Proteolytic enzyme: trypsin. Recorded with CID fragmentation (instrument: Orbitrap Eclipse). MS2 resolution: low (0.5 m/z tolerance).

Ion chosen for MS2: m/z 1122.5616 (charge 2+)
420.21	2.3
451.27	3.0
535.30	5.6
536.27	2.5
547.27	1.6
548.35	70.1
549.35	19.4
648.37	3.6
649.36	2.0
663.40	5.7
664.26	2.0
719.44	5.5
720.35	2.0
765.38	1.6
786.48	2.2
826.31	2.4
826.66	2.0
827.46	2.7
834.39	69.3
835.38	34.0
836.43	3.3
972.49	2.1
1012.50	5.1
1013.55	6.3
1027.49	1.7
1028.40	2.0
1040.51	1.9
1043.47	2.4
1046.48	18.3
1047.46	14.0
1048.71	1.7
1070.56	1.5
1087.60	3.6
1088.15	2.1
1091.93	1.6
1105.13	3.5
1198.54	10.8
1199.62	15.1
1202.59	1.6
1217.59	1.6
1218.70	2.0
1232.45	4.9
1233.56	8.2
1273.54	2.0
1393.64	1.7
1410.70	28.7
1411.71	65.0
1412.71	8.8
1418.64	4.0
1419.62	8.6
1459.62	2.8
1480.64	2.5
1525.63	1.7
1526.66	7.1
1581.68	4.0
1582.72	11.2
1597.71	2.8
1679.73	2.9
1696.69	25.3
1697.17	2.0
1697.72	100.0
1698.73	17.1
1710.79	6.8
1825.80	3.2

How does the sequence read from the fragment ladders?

Neutral mass 2243.109 Da (precursor m/z 1122.5616, 2+).

y series (read from the C-terminus; start 19.018, water plus a proton):
y1 451.27: +432.25 = K(+304.21)
y2 548.35: +97.08 = P
y3 663.40: +115.05 = D
y4 826.31: +162.91 = Y
y5 1012.50: +186.19 = W
y6 1198.54: +186.04 = W
y8 1410.70: +212.16 = possibly D + P, or L/I + V (order not shown)
From the last y ion up to MH+: 833.42 = possibly K(+304.21) + P, after taking off the terminal +304.21 (order not shown)

b series, N-terminal end first, starting from the mass of a proton (1.007):
b1 420.21: +419.20 = D with the terminal +304.21
b2 535.30: +115.09 = D
b3 648.37: +113.07 = L/I
b4 719.44: +71.07 = A
b5 834.39: +114.95 = D
b7 1046.48: +212.09 = possibly D + P, or L/I + V (order not shown)
b8 1232.45: +185.97 = W
b9 1418.64: +186.19 = W
b10 1581.68: +163.04 = Y
b11 1696.69: +115.01 = D
From the final b ion to the whole peptide (MH+ minus water): 529.42 = possibly K(+304.21) + P (order not shown)

Sequence with mass gaps: (+304.21)-DDLAD{212.09}WWYDPK(+304.21). Leu and Ile weigh the same, so both are written L.

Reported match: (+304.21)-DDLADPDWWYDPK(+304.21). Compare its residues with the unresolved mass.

212.09 = PD (calculated 212.080)
Peptide mass: 2243.103 Da (calculated).

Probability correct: 99%
Fragment ions:
mz,ion
548.35,y2
834.39,b5
835.38,b5 isotope
1410.70,y8
1696.69,b11
549.35,y2 isotope
1046.48,b7
1047.46,b7 isotope
1198.54,y6
663.40,y3
535.30,b2
719.44,b4
1012.50,y5
1232.45,b8
1418.64,b9
1581.68,b10
648.37,b3
451.27,y1
1679.73,b11-NH3
536.27,b2 isotope
826.31,y4
420.21,b1
664.26,y3 isotope
1028.40,b7-H2O
649.36,b3 isotope
720.35,b4 isotope
1393.64,y8-NH3